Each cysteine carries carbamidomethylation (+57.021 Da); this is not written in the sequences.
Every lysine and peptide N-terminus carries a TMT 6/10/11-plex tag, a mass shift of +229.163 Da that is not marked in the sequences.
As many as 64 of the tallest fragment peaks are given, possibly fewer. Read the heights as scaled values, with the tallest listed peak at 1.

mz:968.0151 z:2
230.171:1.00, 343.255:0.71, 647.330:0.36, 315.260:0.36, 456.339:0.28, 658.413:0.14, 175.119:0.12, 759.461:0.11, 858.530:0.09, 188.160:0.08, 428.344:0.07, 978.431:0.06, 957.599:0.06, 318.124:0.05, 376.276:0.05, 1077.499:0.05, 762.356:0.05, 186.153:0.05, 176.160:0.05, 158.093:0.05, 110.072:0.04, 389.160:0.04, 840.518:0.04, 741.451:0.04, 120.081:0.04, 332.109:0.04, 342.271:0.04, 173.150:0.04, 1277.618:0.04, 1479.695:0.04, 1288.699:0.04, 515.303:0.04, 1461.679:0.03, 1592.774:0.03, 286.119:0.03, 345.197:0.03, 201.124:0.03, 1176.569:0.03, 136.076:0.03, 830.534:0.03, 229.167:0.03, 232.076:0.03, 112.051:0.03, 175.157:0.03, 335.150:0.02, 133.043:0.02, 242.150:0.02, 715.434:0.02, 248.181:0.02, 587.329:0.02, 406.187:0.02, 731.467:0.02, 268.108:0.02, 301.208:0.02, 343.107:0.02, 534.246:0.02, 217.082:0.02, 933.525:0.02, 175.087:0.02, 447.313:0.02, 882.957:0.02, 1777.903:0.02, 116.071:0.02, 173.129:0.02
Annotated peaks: 133.043 is imm C(cam), 158.093 is y1-NH3, 173.129 is internal TV-CO, 175.119 is y1, 201.124 is internal TV, 217.082 is internal SE, 230.171 is cleaved tag, 232.076 is internal AC, 242.150 is internal IQ, 315.260 is a1, 318.124 is y2-NH3, 332.109 is internal SED, 335.150 is y2, 343.255 is b1, 389.160 is y3-NH3, 406.187 is y3, 428.344 is a2, 456.339 is b2, 534.246 is y4, 647.330 is y5, 658.413 is b3, 731.467 is a4, 741.451 is b4-H2O, 759.461 is b4, 762.356 is y6, 830.534 is a5, 840.518 is b5-H2O, 858.530 is b5, 957.599 is b6, 978.431 is y8, 1077.499 is y9, 1176.569 is y10, 1277.618 is y11, 1288.699 is b9, 1461.679 is y12-H2O, 1479.695 is y12, 1592.774 is y13
Peptide call: LLW[Oxidation]TVVSEDIQACR
Reliability: 0.90
Modifications: oxidation on W3; Molecular formula: C82[13C]4H140N21[15N]O26S; Precursor mass error: +1.1 ppm; Intensity explained: 83%; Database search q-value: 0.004; Source protein: Titin (Ttn, A2ASS6); Position in protein: 22306-22319; Stretches of unproven order: S7-E8

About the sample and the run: Taxonomy: Mus musculus. Recorded for this sample: strain: C57BL/6 background; material: tibialis anterior muscle; health: mixed: healthy and Duchenne muscular dystrophy models; multiplexed genotypes: wild type, mdx, mdx52 (3 mice each); fraction: IEF fraction 39. Cleaved with trypsin. Peptides were fragmented with HCD and the spectra were recorded on Q Exactive.